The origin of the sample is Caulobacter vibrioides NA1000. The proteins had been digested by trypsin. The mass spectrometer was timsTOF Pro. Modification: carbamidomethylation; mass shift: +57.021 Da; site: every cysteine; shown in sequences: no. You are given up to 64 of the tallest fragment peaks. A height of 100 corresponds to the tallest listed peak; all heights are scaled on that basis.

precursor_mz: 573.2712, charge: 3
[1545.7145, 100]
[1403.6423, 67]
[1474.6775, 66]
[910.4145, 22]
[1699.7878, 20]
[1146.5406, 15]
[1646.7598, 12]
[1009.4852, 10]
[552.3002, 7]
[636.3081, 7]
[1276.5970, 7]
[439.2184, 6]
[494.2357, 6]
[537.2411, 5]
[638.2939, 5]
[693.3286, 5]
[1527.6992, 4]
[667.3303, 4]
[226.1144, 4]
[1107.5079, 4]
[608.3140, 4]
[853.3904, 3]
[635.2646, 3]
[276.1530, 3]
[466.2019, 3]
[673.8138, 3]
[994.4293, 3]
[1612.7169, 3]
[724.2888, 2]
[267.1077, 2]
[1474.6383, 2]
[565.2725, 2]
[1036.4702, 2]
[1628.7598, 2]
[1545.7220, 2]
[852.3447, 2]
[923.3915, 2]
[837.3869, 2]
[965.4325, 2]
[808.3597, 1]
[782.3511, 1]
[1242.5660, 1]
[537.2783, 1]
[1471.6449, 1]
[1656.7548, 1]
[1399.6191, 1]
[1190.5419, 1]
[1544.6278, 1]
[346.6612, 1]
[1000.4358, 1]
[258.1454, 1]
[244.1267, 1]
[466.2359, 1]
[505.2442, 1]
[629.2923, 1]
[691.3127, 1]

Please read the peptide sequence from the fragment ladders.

In neutral form, the 3+ precursor at m/z 573.2712 has a mass of 1716.792 Da.

The y ions, taken from the C-terminus, build up from water plus a proton (19.018):
y2 276.1530: +257.1352 = perhaps A + W, or E + K, or R + T (order unknown)
y3 439.2184: +163.0654 = Y
y4 552.3002: +113.0818 = L/I
y5 667.3303: +115.0301 = D
y6 782.3511: +115.0208 = D
y7 853.3904: +71.0393 = A
y8 910.4145: +57.0241 = G
y9 1009.4852: +99.0707 = V
y10 1146.5406: +137.0554 = H
y? 1403.6423: +257.1017 = perhaps A + W, or C(+57.02) + P, or E + Q (order unknown)
y? 1474.6775: +71.0352 = A
y? 1545.7145: +71.0370 = A
y? 1646.7598: +101.0453 = T
Subtract the last y ion from the whole peptide (MH+): 71.04 = A

Putting the steps together: ATAA{257.1017}HVGADDLY{257.1352}. This is not a full sequence. Read L as L or I.

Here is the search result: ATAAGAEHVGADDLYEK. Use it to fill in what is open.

- GAE: calculated 257.101, observed 257.1017
- EK: calculated 257.138, observed 257.1352
Peptide mass: 1716.795 Da (calculated).

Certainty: 0.99
Peaks accounted for: 276.1530 [y2], 439.2184 [y3], 552.3002 [y4], 667.3303 [y5], 782.3511 [y6], 853.3904 [y7], 910.4145 [y8], 1009.4852 [y9], 505.2442 [y9^2], 1146.5406 [y10], 638.2939 [y11^2], 673.8138 [y12^2], 1403.6423 [y13], 1474.6775 [y14], 1545.7145 [y15], 1646.7598 [y16], 244.1267 [b3], 258.1454 [y2-H2O], 629.2923 [y11-H2O^2], 1527.6992 [y15-H2O], 1628.7598 [y16-H2O], 691.3127 [b8-H2O], 267.1077 [internal EH]